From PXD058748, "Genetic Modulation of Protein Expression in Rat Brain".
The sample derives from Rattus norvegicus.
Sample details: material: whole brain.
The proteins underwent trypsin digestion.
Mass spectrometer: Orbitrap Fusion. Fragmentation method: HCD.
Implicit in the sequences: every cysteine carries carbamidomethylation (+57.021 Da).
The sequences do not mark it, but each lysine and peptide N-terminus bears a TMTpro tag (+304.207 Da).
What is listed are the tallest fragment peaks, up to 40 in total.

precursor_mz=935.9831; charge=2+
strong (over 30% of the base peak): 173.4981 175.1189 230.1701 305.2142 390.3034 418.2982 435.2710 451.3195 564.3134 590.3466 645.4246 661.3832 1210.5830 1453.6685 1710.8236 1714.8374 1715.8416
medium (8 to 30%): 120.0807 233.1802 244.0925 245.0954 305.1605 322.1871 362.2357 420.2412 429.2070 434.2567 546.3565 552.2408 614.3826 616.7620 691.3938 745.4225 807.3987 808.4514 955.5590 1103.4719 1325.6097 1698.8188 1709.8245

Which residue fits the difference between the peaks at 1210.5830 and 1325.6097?
The spacing of 115.0267 matches aspartate (D), whose residue mass is 115.0269.

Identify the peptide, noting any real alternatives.
IQDFQQNEELFR, very high

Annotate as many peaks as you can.
175.1189 = y1; 322.1871 = y2; 435.2710 = y3; 564.3134 = y4; 807.3987 = y6; 1210.5830 = y9; 1325.6097 = y10; 1453.6685 = y11; 418.2982 = b1; 546.3565 = b2; 661.3832 = b3; 808.4514 = b4; 305.1605 = y2-NH3; 390.3034 = a1; 244.0925 = QD internal; 120.0807 = Imm-F; 305.2142 = whole tag

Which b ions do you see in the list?
b1, b2, b3 and b4.

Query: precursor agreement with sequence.
Using the theoretical m/z of 935.9846, one obtains an error of -1.6 ppm.